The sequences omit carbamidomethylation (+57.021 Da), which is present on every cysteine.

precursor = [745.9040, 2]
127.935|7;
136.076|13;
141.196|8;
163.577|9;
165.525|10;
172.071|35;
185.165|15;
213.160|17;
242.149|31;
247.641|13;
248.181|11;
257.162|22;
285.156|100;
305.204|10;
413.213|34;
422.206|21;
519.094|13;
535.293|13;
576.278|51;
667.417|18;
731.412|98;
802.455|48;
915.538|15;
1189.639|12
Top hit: [+43.0058]-GALQYLAPVLM[+15.9949]QK [strong, 90%]
PTMs: carbamylation on the N-terminus and oxidation on M11
Chemical formula: C67H111N17O19S
Calculated mass: 1489.7963 Da
Matched intensity: 87%
Bond coverage: 8 of 12
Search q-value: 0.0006
Precursor neutral mass: 1489.793 Da
Annotated peaks: 136.076: imm(Y) | 172.071: b2 | 185.165: int(VL-CO) | 213.160: int(VL) | 242.149: int(LQ) | 257.162: a3 | 285.156: b3 | 413.213: b4 | 422.206: y3 | 535.293: y4 | 576.278: b5 | 667.417: y6-CH4SO | 731.412: y6 | 802.455: y7 | 915.538: y8 | 1189.639: y10-NH3

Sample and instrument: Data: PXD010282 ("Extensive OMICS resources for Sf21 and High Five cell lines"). Species listed for the study: Spodoptera frugiperda and Trichoplusia ni. Experimental condition: strain: High Five; material: cells; extract: tryptic peptides, high pH reversed-phase prefractionated; method: MaxQuant Andromeda peak list, HCD FTMS. The sample was digested using trypsin. Fragment m/z values are singly charged equivalents where a charge could be assigned, and as recorded otherwise.